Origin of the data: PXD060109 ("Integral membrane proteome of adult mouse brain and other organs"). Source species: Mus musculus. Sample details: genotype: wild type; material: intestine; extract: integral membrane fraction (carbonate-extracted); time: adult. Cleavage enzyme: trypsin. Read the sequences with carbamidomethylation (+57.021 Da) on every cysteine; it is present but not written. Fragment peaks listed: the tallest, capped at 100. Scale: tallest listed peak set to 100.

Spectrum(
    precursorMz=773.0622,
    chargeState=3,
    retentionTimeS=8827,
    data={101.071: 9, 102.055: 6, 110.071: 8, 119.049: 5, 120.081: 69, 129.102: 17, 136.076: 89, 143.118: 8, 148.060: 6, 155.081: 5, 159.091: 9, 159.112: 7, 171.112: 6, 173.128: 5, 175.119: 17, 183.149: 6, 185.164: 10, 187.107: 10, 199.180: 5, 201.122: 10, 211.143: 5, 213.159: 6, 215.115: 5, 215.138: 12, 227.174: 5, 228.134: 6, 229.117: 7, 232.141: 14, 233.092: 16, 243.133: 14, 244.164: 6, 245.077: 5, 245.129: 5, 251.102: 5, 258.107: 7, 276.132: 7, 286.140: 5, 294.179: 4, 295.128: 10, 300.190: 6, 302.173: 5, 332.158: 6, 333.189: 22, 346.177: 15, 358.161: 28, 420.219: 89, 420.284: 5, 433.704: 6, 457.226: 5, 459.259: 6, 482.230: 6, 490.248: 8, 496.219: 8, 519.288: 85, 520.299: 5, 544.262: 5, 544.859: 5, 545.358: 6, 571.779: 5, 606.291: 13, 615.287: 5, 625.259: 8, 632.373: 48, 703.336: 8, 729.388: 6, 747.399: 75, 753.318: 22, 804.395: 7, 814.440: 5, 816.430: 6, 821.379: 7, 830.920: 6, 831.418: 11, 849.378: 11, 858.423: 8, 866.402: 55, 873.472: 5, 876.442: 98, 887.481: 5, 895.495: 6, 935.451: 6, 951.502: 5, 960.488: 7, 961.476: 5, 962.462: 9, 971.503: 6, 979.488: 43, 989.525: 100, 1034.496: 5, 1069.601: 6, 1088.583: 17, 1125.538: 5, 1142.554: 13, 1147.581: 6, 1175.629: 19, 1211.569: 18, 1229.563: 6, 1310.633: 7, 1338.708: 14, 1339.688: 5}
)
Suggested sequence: YGFQEQLLYSVLEDLVSTGR (0.99)
Modified residues: none; Molecular formula: C105H161N25O34; Precursor mass error: +0.4 ppm; Bonds covered: 16 of 19; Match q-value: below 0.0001; Source protein: E3 UFM1-protein ligase 1 (Ufl1, Q8CCJ3); Order not fixed by the main ion series: Y1-Q4
Peak identities: 101.071 Imm-Q, 102.055 Imm-E, 120.081 Imm-F, 136.076 Imm-Y, 159.112 int(SV-CO), 175.119 y1, 185.164 int(VL-CO), 187.107 int(SV), 199.180 int(LL-CO), 201.122 int(DL-CO), 213.159 int(VL), 215.115 y2-NH3, 215.138 int(LE-CO), 227.174 int(LL), 229.117 int(DL), 232.141 y2, 233.092 int(YS-H2O), 243.133 int(LE), 245.077 int(ED), 251.102 int(YS), 258.107 int(QE), 276.132 int(FQ), 300.190 int(SVL), 333.189 y3, 358.161 int(LED), 420.219 y4, 457.226 int(VLED), 496.219 b4, 519.288 y5, 625.259 b5, 632.373 y6, 729.388 y7-H2O, 747.399 y7, 753.318 b6, 849.378 b7-NH3, 858.423 y8-H2O, 866.402 b7, 876.442 y8, 961.476 b8-H2O, 962.462 b8-NH3, 971.503 y9-H2O, 979.488 b8, 989.525 y9, 1088.583 y10, 1125.538 b9-NH3, 1142.554 b9, 1175.629 y11, 1211.569 b10-H2O, 1310.633 b11-H2O